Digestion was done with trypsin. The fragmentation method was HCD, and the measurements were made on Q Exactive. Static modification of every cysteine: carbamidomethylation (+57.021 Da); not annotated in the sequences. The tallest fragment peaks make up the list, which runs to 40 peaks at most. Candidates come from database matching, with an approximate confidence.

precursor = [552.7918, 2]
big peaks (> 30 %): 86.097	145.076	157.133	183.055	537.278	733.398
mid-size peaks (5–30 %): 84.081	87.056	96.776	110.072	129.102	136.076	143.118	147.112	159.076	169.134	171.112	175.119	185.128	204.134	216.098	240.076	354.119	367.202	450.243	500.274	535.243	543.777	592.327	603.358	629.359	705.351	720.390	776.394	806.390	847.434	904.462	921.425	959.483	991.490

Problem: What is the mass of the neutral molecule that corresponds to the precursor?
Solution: Evaluating 2 × (m/z − 1.00728) gives 1103.569 Da.

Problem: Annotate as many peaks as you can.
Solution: 147.112 -> y1; 204.134 -> y2; 629.359 -> y7; 776.394 -> y8; 847.434 -> y9; 991.490 -> y11; 171.112 -> b2; 129.102 -> y1-18; 143.118 -> a2; 543.777 -> precursor-18^2; 216.098 -> GSA internal; 84.081 -> imm. K-17; 86.097 -> imm. L/I

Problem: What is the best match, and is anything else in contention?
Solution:
* IGSAM[Oxidation]GPTGLGK (confidence 0.99)